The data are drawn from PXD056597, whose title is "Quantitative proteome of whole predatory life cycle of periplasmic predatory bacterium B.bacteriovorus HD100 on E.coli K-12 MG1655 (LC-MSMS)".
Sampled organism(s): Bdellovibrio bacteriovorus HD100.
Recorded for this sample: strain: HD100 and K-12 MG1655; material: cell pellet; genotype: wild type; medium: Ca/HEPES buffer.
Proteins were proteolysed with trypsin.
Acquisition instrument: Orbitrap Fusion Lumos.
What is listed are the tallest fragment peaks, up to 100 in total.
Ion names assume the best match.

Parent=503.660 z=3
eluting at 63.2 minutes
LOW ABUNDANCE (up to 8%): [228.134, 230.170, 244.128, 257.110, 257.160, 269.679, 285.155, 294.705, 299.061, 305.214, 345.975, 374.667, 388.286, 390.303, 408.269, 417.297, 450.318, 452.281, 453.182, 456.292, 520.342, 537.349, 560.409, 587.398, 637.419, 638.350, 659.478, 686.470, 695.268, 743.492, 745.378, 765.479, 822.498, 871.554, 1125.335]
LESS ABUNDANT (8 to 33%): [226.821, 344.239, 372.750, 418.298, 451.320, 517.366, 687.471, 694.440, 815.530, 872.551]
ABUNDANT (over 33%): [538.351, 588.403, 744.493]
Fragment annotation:
- y1 +K(+304.21), 451.320
- y2 +S, 538.351
- y2++, 269.679
- y3 +V, 637.419
- y4 +G, 694.440
- y5 +A, 765.479
- y6 +G, 822.498
- b1 +(+304.21)-I, 418.298
- b2 +V, 517.366
- b3 +A, 588.403
- b4 +V, 687.471
- b5 +G, 744.493
- b6 +A, 815.530
- b7 +G, 872.551
- y2-H2O, 520.342
- y7-H2O++, 452.281
- a1, 390.303
- a3, 560.409
- a4, 659.478
- internal AVG, 228.134
- internal GVS, 244.128
- internal VGAG, 285.155
- intact tag, 305.214
Candidates:
1. (+304.21)-IVAVGAGVSK(+304.21) (confident)
Mods: a TMTpro tag on the N-terminus and a TMTpro tag on K10
Monoisotopic mass: 1507.9583 Da
Share of listed intensity explained: 79%
Cleavages seen: 9 of 9
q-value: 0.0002
Protein match: Quinone oxidoreductase (qor, Q6MQZ6)
Organism: Bdellovibrio bacteriovorus
Observed mass: 1507.958 Da